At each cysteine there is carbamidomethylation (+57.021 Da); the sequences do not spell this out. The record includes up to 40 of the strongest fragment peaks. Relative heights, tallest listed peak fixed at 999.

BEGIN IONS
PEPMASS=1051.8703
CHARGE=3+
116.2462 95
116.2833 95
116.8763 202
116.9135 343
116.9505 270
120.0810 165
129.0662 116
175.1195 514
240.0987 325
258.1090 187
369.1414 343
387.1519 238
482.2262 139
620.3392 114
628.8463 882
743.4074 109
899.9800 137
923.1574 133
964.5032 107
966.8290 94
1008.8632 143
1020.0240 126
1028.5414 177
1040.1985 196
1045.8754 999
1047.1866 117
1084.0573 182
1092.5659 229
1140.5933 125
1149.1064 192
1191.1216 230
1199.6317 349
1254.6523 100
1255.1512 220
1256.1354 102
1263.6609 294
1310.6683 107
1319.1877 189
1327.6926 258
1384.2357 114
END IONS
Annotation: y1+ = 175.1195, b2-H2O+ = 240.0987, b2+ = 258.1090, b3-H2O+ = 369.1414, b3+ = 387.1519, b4-H2O+ = 482.2262, y11-NH3++ = 620.3392, y11++ = 628.8463, y16++ = 899.9800, y24+++ = 923.1574, y17++ = 964.5032, y26+++ = 1008.8632, y18-NH3++ = 1020.0240, y18++ = 1028.5414, precursor-H2O+++ = 1045.8754, y19-NH3++ = 1084.0573, y19++ = 1092.5659, y20-NH3++ = 1140.5933, y20++ = 1149.1064, y21-NH3++ = 1191.1216, y21++ = 1199.6317, y22-H2O++ = 1254.6523, y22-NH3++ = 1255.1512, y22++ = 1263.6609, y23-NH3++ = 1319.1877, y23++ = 1327.6926, y24++ = 1384.2357
Peptide: EQELQQTLQQEQSVLDQLRGEAEAARR
Probability correct: 0.90
Mods: none
Elemental formula: C129H217N43O49
Calculated mass: 3152.5810 Da
Precursor error: +2.5 ppm
Share of listed intensity explained: 78%
Bonds covered: 13 of 26
Protein match: Plectin (PLEC, Q15149)
Position in protein: 2199-2225
Precursor neutral mass: 3152.589 Da
Stretches of unproven order: Q12-D16, Q17-R26

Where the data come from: Derived from Homo sapiens. Digest: trypsin. Mass spectrometer: Q Exactive HF.